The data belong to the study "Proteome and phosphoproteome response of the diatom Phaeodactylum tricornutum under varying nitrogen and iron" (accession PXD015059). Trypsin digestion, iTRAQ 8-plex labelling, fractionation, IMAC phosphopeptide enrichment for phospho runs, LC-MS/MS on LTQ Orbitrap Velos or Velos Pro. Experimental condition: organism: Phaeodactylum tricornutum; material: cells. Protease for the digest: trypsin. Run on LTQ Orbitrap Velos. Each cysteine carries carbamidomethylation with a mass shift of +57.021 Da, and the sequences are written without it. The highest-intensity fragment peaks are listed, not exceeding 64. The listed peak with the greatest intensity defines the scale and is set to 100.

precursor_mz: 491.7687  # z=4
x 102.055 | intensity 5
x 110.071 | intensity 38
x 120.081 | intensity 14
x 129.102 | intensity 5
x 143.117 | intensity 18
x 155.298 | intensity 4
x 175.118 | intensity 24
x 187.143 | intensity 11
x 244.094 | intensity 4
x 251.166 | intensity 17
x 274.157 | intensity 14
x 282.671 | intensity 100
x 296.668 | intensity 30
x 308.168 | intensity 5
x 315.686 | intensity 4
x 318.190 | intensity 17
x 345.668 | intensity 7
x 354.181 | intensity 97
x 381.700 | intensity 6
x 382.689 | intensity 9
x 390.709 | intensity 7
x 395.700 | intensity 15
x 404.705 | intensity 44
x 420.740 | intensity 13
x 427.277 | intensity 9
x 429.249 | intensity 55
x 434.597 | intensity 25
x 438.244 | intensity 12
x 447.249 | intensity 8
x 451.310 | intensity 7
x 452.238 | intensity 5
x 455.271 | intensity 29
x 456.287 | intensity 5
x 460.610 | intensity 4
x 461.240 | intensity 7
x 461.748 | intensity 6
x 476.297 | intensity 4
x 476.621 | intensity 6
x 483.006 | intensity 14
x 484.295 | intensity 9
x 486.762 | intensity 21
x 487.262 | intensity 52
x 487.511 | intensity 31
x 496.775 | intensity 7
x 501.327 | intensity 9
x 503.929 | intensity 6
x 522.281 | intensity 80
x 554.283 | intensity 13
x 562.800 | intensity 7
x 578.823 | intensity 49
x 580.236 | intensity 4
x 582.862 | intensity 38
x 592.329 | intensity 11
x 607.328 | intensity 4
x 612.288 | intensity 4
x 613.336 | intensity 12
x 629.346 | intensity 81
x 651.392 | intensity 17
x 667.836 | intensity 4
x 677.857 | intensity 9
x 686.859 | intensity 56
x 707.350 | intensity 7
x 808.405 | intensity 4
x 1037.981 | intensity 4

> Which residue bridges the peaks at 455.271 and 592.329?
Here the gap is 137.058, a match for histidine (H) with its residue mass of 137.059.

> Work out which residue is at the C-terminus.
Arginine [R].

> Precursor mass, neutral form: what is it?
In daltons, 1963.046, from (m/z − 1.00728) × 4.

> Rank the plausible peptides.
* LRGQHDTLADQVEGLRR [strong]

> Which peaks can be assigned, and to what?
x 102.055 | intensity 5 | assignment immonium E
x 110.071 | intensity 38 | assignment immonium H
x 120.081 | intensity 14 | assignment none
x 129.102 | intensity 5 | assignment none
x 143.117 | intensity 18 | assignment none
x 155.298 | intensity 4 | assignment none
x 175.118 | intensity 24 | assignment y1
x 187.143 | intensity 11 | assignment none
x 244.094 | intensity 4 | assignment internal-DQ
x 251.166 | intensity 17 | assignment y4^2+
x 274.157 | intensity 14 | assignment none
x 282.671 | intensity 100 | assignment none
x 296.668 | intensity 30 | assignment b5^2+
x 308.168 | intensity 5 | assignment none
x 315.686 | intensity 4 | assignment y5^2+
x 318.190 | intensity 17 | assignment none
x 345.668 | intensity 7 | assignment b6-NH3^2+
x 354.181 | intensity 97 | assignment b6^2+
x 381.700 | intensity 6 | assignment none
x 382.689 | intensity 9 | assignment none
x 390.709 | intensity 7 | assignment none
x 395.700 | intensity 15 | assignment b7-H2O^2+
x 404.705 | intensity 44 | assignment b7^2+
x 420.740 | intensity 13 | assignment y7-NH3^2+
x 427.277 | intensity 9 | assignment y3-NH3
x 429.249 | intensity 55 | assignment y7^2+
x 434.597 | intensity 25 | assignment none
x 438.244 | intensity 12 | assignment b4-NH3
x 447.249 | intensity 8 | assignment none
x 451.310 | intensity 7 | assignment none
x 452.238 | intensity 5 | assignment b8-H2O^2+
x 455.271 | intensity 29 | assignment b4
x 456.287 | intensity 5 | assignment none
x 460.610 | intensity 4 | assignment none
x 461.240 | intensity 7 | assignment none
x 461.748 | intensity 6 | assignment none
x 476.297 | intensity 4 | assignment none
x 476.621 | intensity 6 | assignment none
x 483.006 | intensity 14 | assignment none
x 484.295 | intensity 9 | assignment y4-NH3
x 486.762 | intensity 21 | assignment y8^2+
x 487.262 | intensity 52 | assignment precursor-H2O^4+
x 487.511 | intensity 31 | assignment precursor-NH3^4+
x 496.775 | intensity 7 | assignment none
x 501.327 | intensity 9 | assignment y4
x 503.929 | intensity 6 | assignment y13^3+
x 522.281 | intensity 80 | assignment y9^2+
x 554.283 | intensity 13 | assignment b10^2+
x 562.800 | intensity 7 | assignment none
x 578.823 | intensity 49 | assignment y10^2+
x 580.236 | intensity 4 | assignment none
x 582.862 | intensity 38 | assignment none
x 592.329 | intensity 11 | assignment b5
x 607.328 | intensity 4 | assignment none
x 612.288 | intensity 4 | assignment none
x 613.336 | intensity 12 | assignment y5-NH3
x 629.346 | intensity 81 | assignment y11^2+
x 651.392 | intensity 17 | assignment none
x 667.836 | intensity 4 | assignment b12^2+
x 677.857 | intensity 9 | assignment y12-H2O^2+
x 686.859 | intensity 56 | assignment y12^2+
x 707.350 | intensity 7 | assignment b6
x 808.405 | intensity 4 | assignment b7
x 1037.981 | intensity 4 | assignment none